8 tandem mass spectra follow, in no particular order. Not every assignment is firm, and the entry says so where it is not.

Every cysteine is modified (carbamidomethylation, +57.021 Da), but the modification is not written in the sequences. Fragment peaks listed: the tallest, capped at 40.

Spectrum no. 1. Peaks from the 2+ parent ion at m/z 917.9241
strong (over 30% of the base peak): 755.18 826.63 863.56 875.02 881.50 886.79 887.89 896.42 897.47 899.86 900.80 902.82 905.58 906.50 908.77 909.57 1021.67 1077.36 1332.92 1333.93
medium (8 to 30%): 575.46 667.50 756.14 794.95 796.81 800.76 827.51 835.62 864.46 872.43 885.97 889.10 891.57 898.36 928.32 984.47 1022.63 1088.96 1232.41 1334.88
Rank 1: SGGDWPTLADM(ox)IASNQR 0.35
Assigned peaks: y5 at 575.46 | y7 at 835.62 | prec-18^2+ at 908.77 | y9 at 1021.67 | y9 M+1 at 1022.63 | y12 at 1332.92 | y12 M+1 at 1333.93

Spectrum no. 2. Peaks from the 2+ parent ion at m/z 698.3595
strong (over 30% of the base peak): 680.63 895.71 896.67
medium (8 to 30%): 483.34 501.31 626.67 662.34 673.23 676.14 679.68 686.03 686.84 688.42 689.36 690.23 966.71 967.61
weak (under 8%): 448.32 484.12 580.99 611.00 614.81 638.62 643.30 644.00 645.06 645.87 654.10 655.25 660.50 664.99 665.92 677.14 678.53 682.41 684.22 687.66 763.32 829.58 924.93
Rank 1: GSDGLAPPPATDAVK 0.55
Assigned peaks: b6-18 at 483.34 | b6 at 501.31 | y13^2+ at 626.67 | prec-18^2+ at 689.36 | y9 at 895.71 | y9 M+1 at 896.67 | y10 at 966.71 | y10 M+1 at 967.61

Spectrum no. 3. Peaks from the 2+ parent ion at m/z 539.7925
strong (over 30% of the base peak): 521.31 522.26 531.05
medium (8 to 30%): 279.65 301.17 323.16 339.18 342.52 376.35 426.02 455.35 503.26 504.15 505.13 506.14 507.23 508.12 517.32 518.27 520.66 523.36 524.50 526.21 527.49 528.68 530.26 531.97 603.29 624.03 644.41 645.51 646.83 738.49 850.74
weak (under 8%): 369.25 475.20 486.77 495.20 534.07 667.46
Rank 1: IDLIEQYGK 0.55
Assigned peaks: y6^2+ at 369.25 | y7^2+ at 426.02 | b4 at 455.35 | y4 at 495.20 | prec-18^2+ at 531.05

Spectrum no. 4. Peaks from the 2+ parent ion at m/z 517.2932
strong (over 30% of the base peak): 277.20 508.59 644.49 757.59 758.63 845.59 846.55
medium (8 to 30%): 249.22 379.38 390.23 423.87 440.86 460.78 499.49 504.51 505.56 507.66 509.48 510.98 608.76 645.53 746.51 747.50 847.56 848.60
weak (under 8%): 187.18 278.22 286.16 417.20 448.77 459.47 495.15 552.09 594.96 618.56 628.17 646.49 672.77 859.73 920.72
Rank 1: IYLQGNAVR 0.80
Assigned peaks: a2 at 249.22 | b2 at 277.20 | y7^2+ at 379.38 | b3 at 390.23 | y4 at 459.47 | y8^2+ at 460.78 | prec-18^2+ at 508.59 | y6 at 644.49 | y6 M+1 at 645.53 | y7 at 757.59 | y7 M+1 at 758.63 | b8 at 859.73 | y8 at 920.72

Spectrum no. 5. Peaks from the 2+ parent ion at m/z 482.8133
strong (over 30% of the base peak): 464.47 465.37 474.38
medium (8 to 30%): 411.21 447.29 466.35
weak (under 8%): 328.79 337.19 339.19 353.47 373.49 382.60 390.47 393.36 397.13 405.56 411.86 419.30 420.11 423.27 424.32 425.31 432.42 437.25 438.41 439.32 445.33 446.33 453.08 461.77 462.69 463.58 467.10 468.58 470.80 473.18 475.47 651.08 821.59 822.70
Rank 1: unidentified

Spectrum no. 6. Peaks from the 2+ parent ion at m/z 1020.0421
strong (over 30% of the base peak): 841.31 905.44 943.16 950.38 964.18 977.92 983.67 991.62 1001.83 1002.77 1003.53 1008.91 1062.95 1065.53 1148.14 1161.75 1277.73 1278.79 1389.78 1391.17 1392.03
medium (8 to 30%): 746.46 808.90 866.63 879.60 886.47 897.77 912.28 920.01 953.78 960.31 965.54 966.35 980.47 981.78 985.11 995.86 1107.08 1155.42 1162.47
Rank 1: no confident match

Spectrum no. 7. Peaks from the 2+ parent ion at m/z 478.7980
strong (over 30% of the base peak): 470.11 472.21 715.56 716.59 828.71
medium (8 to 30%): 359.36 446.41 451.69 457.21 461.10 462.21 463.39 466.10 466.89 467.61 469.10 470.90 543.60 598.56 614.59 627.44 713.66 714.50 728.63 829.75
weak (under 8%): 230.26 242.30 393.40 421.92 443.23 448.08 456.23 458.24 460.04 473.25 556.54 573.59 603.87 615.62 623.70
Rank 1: KIKSVEPR 0.25
Assigned peaks: b2 at 242.30 | prec-18^2+ at 470.11 | b5 at 556.54 | y6 at 715.56 | y6 M+1 at 716.59 | y7 at 828.71 | y7 M+1 at 829.75

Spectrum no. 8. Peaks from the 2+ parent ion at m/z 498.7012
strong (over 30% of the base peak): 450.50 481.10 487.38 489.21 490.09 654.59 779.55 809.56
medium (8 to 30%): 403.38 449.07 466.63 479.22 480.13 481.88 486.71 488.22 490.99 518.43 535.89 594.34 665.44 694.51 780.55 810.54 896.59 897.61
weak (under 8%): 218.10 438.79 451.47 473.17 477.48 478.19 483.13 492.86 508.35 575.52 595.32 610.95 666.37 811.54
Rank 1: GCNFDGNGR 0.70
Assigned peaks: b2 at 218.10 | y4 at 403.38 | b4 at 479.22 | prec-18^2+ at 490.09 | y5 at 518.43 | b5 at 594.34 | b5 M+1 at 595.32 | y6 at 665.44 | y6 M+1 at 666.37 | y7 at 779.55 | y7 M+1 at 780.55

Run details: The origin of the sample is Selaginella moellendorffii. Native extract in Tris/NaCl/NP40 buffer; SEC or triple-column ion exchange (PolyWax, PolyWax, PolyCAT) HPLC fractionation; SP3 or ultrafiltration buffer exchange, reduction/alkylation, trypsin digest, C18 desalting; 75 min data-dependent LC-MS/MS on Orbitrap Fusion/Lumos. Proteins were subjected to digestion with trypsin. MS used: Orbitrap Fusion Lumos. MS2 resolution: low (0.5 m/z tolerance).